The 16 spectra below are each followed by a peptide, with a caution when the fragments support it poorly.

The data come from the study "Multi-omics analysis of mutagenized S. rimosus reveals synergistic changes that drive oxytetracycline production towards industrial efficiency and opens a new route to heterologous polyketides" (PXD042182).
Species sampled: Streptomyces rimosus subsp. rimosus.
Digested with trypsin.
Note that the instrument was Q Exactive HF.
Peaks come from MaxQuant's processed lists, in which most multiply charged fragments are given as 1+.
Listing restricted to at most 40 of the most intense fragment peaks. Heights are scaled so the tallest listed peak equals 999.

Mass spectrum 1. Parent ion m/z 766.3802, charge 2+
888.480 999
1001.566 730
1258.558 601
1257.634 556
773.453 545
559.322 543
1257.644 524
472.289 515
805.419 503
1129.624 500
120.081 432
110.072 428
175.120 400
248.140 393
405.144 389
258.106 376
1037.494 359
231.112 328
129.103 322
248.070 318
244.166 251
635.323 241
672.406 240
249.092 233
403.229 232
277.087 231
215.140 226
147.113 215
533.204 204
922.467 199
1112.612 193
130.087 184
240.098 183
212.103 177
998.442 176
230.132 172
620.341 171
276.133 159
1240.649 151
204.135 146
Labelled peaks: y1 +K (147.113); b2 +QF (276.133); y1-18 (129.103); y1-17 (130.087); a2 (248.140); imm H (110.072); imm F (120.081)
Call: QFPNAFHATELEK
Estimated confidence: possible, 60%
Observed mass: 1530.746 Da

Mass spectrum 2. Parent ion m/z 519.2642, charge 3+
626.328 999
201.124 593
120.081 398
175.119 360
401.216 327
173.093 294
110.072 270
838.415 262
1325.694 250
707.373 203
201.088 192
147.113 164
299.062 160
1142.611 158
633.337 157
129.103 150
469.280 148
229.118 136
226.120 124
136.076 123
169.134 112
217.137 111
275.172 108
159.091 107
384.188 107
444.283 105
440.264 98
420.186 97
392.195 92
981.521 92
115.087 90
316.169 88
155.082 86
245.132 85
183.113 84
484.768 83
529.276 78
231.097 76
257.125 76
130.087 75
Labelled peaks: y1 +R (175.119); y3 +PE (401.216); y4 +Q (529.276); y5 +P (626.328); b2 +LM (245.132); b3 +A (316.169); y3-17 (384.188); a2 (217.137)
Call: LMAAVDESIPQPER
Estimated confidence: probable, 90%
Mass error: -0.3 ppm; Observed mass: 1554.771 Da

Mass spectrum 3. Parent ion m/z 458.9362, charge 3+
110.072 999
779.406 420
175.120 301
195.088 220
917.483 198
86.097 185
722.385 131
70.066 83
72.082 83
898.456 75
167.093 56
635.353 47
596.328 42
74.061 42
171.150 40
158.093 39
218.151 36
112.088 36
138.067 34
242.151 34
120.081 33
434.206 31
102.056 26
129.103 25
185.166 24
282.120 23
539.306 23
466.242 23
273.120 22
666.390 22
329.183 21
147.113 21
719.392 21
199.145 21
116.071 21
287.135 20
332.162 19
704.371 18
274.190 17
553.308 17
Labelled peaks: y1 +R (175.120); y4 +HVQ (539.306); y5 +G (596.328); b5 (553.308); b6 +I (666.390); y1-17 (158.093); a1 (102.056); int. GH-28 (167.093); int. GH (195.088); imm P (70.066); imm V (72.082); imm L/I (86.097); imm H (110.072); imm R-17 (112.088)
Call: EARPVILGHVQR
Estimated confidence: probable, 90%
Mass error: -1.7 ppm; Observed mass: 1373.787 Da

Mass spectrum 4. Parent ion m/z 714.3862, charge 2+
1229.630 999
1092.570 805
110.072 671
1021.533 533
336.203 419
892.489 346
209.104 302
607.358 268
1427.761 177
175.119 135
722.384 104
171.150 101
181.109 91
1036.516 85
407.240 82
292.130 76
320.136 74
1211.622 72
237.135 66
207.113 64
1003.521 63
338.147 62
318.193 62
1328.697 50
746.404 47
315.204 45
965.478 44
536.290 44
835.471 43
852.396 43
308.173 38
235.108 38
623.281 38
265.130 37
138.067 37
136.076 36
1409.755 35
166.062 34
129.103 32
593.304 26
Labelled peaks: y1 +R (175.119); y5 (607.358); y6 +D (722.384); y7 +L (835.471); y8 +G (892.489); y9 +E (1021.533); y10 +A (1092.570); y11 +H (1229.630); y12 +V (1328.697); b3 +VVH (336.203); b4 +A (407.240); b6 +EG (593.304); y9-18 (1003.521); y11-18 (1211.622); b3-18 (318.193); a2 (171.150); precursor (1427.761); int. HA-28 (181.109); int. AY-28 (207.113); int. HA (209.104); int. AY (235.108); int. VH (237.135); int. VHA (308.173); int. HAE-18 (320.136); int. HAE (338.147); imm H (110.072); imm Y (136.076)
Call: VVHAEGLDAYVVR
Estimated confidence: confident, 99%
Mass error: +0.7 ppm; Observed mass: 1426.758 Da

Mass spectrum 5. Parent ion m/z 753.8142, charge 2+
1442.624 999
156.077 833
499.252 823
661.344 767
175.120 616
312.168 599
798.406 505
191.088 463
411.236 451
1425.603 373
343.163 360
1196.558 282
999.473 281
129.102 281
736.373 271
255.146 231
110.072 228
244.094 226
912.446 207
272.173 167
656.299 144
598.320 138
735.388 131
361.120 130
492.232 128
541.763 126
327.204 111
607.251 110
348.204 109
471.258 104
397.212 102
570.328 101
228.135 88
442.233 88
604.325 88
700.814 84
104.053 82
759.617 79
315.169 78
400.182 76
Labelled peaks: y1 +R (175.120); y5 (604.325); y6 +G (661.344); y7 +H (798.406); y8 +N (912.446); y9 +S (999.473); b3 +MDN (361.120); y11-64 (1196.558); imm M (104.053); imm H (110.072)
Call: MDNM[+15.9949]SNHGSGWVR
Estimated confidence: confident, 98%
Mass error: -0.1 ppm; Observed mass: 1505.614 Da

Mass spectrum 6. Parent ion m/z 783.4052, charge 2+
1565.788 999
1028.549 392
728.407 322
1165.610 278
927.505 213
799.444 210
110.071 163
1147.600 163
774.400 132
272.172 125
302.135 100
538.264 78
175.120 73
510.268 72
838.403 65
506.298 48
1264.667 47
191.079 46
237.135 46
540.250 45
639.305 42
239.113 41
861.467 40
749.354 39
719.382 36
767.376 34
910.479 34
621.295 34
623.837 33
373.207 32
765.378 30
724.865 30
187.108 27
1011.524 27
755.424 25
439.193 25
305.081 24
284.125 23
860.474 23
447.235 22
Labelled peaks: y1 +R (175.120); y4 +QGS (447.235); y7 +PAL (728.407); y8 +A (799.444); y9 +Q (927.505); y10 +T (1028.549); y11 +H (1165.610); y12 +V (1264.667); b2 +VS (187.108); b3 +D (302.135); b5 +VH (538.264); b6 +T (639.305); b7 +Q (767.376); b8 +A (838.403); y9-17 (910.479); y10-17 (1011.524); y11-18 (1147.600); y12-18(2+) (623.837); y14-18(2+) (724.865); b3-18 (284.125); b6-18 (621.295); b7-18 (749.354); a5 (510.268); precursor-18(2+) (774.400); int. VH (237.135); int. HT (239.113); int. SDVH (439.193); imm H (110.071)
Call: VSDVHTQAPALQGSR
Estimated confidence: confident, 99%
Mass error: +0.1 ppm; Observed mass: 1564.796 Da

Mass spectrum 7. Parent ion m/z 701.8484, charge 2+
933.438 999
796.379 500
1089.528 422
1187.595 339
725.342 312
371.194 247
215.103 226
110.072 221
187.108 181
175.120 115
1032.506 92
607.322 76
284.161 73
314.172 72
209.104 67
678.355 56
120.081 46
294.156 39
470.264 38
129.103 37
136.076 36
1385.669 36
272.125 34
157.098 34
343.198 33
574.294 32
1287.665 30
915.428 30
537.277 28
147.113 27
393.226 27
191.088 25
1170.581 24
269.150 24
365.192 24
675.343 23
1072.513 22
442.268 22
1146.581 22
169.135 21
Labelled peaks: y1 +R (175.120); y3 +FA (393.226); y5 +SG (537.277); y7 +MG (725.342); y8 +A (796.379); y9 +H (933.438); y10 +V (1032.506); y11 +G (1089.528); y13 +VV (1287.665); b2 +DV (215.103); b3 +V (314.172); b4 +G (371.194); b5 +V (470.264); b6 +H (607.322); b7 +A (678.355); y9-18 (915.428); y12-18 (1170.581); a2 (187.108); a4 (343.198); a5 (442.268); int. VG-28 (129.103); int. VG (157.098); int. HA (209.104); int. GVH (294.156); int. GVHA (365.192); imm H (110.072); imm F (120.081)
Call: DVVGVHAMGSGFAR
Estimated confidence: confident, 99%
Mass error: -0.1 ppm; Observed mass: 1401.682 Da

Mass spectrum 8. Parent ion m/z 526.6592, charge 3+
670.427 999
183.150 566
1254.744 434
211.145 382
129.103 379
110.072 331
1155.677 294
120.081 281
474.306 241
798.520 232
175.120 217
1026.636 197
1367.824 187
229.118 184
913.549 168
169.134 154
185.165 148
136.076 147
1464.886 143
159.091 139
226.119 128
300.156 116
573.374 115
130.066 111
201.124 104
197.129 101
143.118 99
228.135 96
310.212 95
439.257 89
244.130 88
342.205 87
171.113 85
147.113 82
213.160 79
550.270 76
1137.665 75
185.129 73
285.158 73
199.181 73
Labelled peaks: y1 +R (175.120); y4 +SVL (474.306); y5 +V (573.374); y6 +P (670.427); y7 +K (798.520); y8 +D (913.549); y9 +L (1026.636); y10 +E (1155.677); y11 +V (1254.744); y12 +I (1367.824); y13 +P (1464.886); b2 +LP (211.145); y10-18 (1137.665); a2 (183.150); int. PV-28 (169.134); int. IV-28 (185.165); int. PV (197.129); int. VE-28 (201.124); int. IV (213.160); int. VE (229.118); int. DK (244.130); int. PIV (310.212); int. IVE (342.205); int. PIVE (439.257)
Call: LPIVELDKPVSVLR
Estimated confidence: confident, 99%
Mass error: +0.3 ppm; Observed mass: 1576.956 Da

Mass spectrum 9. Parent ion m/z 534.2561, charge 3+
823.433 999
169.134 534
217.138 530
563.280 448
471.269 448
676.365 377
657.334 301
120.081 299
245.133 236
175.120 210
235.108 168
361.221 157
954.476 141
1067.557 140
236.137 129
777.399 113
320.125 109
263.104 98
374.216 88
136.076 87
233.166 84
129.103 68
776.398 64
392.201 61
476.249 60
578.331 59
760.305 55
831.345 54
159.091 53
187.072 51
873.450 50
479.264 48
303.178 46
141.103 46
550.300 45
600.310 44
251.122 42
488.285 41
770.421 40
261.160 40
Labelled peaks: y1 +R (175.120); y3 +AG (303.178); y4 +A (374.216); y5 +P (471.269); y5(2+) (236.137); y6 +E (600.310); y7 +G (657.334); y8 +I (770.421); b8 (760.305); b9 +A (831.345); imm W (159.091)
Call: AGGGWEMAAIGEPAAGR
Estimated confidence: confident, 99%
Mass error: +0.1 ppm; Observed mass: 1599.746 Da

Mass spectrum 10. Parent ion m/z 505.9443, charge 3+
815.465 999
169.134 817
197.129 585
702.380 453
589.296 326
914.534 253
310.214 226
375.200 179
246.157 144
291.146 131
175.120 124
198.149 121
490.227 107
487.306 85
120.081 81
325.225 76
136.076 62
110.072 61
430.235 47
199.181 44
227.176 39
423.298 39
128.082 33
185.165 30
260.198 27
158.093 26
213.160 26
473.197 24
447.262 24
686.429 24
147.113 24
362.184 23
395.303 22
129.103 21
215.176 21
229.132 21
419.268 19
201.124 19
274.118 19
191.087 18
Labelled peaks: y1 +K (147.113); y7 (686.429); y1-18 (129.103)
Call: ELAATC[+57.0215]ALNALAAVK
Estimated confidence: possible, 60%
Could also be: APVRLRWFEGER - unlikely, 15%
Observed mass: 1514.811 Da

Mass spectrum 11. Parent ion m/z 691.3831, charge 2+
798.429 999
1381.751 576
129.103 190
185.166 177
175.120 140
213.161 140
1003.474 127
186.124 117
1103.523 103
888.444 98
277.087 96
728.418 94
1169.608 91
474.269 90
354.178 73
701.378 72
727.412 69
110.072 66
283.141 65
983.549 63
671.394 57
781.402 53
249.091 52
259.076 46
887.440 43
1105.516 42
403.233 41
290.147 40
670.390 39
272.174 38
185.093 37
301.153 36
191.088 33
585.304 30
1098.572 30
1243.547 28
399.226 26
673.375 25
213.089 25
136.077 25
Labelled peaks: y1 +R (175.120); y2 +P (272.174); y6 (701.378); y7 +P (798.429); y9 +GK (983.549); y10 +D (1098.572); y11 +A (1169.608); y11(2+) (585.304); b2 +LV (213.161); b4 +AD (399.226); y7-17 (781.402); a2 (185.166); int. GK (186.124); int. ANP (283.141); int. DGK (301.153)
Call: LVADGKPPFANPR
Estimated confidence: confident, 99%
Mass error: +0.2 ppm; Observed mass: 1380.752 Da

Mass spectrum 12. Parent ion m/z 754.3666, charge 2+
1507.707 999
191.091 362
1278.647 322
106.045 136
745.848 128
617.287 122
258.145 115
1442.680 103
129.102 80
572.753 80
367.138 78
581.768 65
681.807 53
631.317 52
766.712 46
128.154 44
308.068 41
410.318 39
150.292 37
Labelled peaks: y12 (1278.647); b4 (367.138); b12(2+) (581.768); b13(2+) +A (617.287); y1-18 (129.102); y2-17 (258.145); y12-17(2+) (631.317); b12-18(2+) (572.753); precursor-17(2+) (745.848)
Call: GGDHPRPDTGATAQK
Estimated confidence: probable, 90%
Mass error: +0.7 ppm; Observed mass: 1506.719 Da

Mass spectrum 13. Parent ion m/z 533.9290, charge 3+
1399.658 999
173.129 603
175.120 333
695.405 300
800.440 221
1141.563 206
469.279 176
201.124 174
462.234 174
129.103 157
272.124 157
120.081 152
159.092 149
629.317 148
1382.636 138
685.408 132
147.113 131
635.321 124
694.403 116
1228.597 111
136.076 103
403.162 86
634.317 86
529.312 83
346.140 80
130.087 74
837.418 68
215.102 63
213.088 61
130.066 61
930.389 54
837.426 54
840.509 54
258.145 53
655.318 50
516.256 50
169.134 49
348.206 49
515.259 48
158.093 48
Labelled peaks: y1 +R (175.120); y5 (529.312); y6 +R (685.408); y7 +D (800.440); y10 +PED (1141.563); y11 +S (1228.597); y13 +GN (1399.658); b2 +SI (201.124); b3 +G (258.145); y1-17 (158.093); y13-17 (1382.636); a2 (173.129)
Call: SIGNSPEDDRPSIGR
Estimated confidence: confident, 99%
Mass error: +0.2 ppm; Observed mass: 1598.765 Da

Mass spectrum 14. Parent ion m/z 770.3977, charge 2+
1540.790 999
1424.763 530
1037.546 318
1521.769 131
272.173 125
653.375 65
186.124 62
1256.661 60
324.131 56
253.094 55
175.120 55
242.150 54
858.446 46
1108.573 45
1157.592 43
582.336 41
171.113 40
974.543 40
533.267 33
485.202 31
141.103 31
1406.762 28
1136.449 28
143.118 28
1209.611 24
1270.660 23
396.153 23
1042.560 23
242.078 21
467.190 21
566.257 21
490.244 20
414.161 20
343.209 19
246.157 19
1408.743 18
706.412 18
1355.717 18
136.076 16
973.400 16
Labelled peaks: y1 +R (175.120); y5 (533.267); y9 (974.543); y13 (1424.763); b2 +DH (253.094); b3 +A (324.131); b5 +LE (566.257); y13-18 (1406.762)
Call: DHALEALTRPSSSR
Estimated confidence: probable, 90%
Mass error: +0.5 ppm; Observed mass: 1538.781 Da

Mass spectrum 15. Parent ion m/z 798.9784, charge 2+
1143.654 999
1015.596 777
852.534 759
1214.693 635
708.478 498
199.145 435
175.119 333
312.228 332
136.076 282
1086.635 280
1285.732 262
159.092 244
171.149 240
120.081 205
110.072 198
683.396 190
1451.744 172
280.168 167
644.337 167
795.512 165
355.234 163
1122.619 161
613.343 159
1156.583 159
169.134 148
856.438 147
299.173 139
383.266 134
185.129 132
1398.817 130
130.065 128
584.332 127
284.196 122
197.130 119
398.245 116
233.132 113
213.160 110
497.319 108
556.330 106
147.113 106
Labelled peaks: y1 +R (175.119); y6 (708.478); y7 +S (795.512); y8 +G (852.534); y9 +Y (1015.596); y10 +A (1086.635); y11 +G (1143.654); y12 +A (1214.693); y13 +A (1285.732); y14 +L (1398.817); b2 +VV (199.145); b3 +L (312.228); b4 +A (383.266); a2 (171.149); int. LA (185.129); int. VL (213.160); int. VLA (284.196); int. VLAA (355.234); imm Y (136.076)
Call: VVLAAGAYGSPPILLR
Estimated confidence: confident, 99%
Mass error: +1.5 ppm; Observed mass: 1595.942 Da

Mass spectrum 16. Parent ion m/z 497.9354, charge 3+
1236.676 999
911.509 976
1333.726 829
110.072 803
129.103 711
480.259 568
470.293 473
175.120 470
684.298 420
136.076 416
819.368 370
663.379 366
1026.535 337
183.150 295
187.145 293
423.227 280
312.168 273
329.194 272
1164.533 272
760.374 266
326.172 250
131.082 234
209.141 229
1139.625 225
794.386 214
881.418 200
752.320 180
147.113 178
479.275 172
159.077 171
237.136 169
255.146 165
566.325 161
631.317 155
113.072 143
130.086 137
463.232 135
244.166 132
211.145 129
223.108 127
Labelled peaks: y1 +K (147.113); y8 (911.509); y9 +D (1026.535); y10 +L (1139.625); y11 +P (1236.676); y12 +P (1333.726); b2 +GT (159.077); y1-18 (129.103); y1-17 (130.086); a2 (131.082); int. PLD (326.172); int. PPLD (423.227)
Call: GTPPLDPTRPQGQK
Estimated confidence: probable, 90%
Mass error: +0.2 ppm; Observed mass: 1490.784 Da